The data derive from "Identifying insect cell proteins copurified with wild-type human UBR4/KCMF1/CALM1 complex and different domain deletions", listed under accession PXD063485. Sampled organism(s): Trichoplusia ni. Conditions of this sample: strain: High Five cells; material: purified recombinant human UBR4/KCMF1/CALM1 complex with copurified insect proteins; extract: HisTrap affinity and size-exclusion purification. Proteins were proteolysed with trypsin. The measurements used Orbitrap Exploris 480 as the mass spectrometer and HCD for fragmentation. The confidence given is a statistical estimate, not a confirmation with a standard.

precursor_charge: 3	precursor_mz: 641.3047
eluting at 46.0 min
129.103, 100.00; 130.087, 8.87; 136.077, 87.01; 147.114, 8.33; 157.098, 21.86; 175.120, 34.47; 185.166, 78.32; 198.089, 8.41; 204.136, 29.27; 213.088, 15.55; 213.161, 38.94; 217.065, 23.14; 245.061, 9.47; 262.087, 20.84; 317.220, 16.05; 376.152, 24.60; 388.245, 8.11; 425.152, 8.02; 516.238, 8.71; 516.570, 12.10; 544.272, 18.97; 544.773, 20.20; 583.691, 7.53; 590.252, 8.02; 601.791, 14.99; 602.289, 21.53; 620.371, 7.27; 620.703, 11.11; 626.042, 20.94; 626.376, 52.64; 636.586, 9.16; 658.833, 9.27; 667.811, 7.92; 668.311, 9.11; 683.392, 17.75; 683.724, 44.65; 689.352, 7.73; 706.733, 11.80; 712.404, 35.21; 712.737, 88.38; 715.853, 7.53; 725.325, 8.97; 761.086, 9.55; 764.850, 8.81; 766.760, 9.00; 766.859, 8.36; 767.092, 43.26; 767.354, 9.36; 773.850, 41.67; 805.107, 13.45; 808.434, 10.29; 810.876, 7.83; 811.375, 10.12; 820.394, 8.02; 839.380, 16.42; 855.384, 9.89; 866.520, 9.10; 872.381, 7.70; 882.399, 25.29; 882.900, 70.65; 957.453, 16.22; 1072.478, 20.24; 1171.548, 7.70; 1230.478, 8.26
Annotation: 129.103 (y1-H2O) | 130.087 (y1-NH3) | 136.077 (immonium Y) | 147.114 (y1) | 185.166 (a2) | 204.136 (y2) | 213.161 (b2) | 317.220 (y3) | 376.152 (internal YPD) | 516.238 (y13³⁺) | 516.570 (y13³⁺ isotope) | 590.252 (internal PDYVD) | 667.811 (y11²⁺) | 668.311 (y11²⁺ isotope) | 689.352 (y6) | 725.325 (y12²⁺) | 764.850 (y13-H2O²⁺) | 773.850 (y13²⁺) | 820.394 (y7) | 855.384 (y14²⁺) | 957.453 (y8) | 1072.478 (y9) | 1171.548 (y10)
Possible identities:
1) IVYPDYVDHMDQELGK | firm
Modified residues: none; Theoretical neutral mass: 1920.8928 Da; Cleavages seen: 12 of 15; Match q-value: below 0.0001; Source protein: Glycogen [starch] synthase (LOC113498597, A0A7E5W1S9); Position in protein: 627-642; Neutral mass: 1920.892 Da; Residues the ladder does not order: I1-V2, D11-E13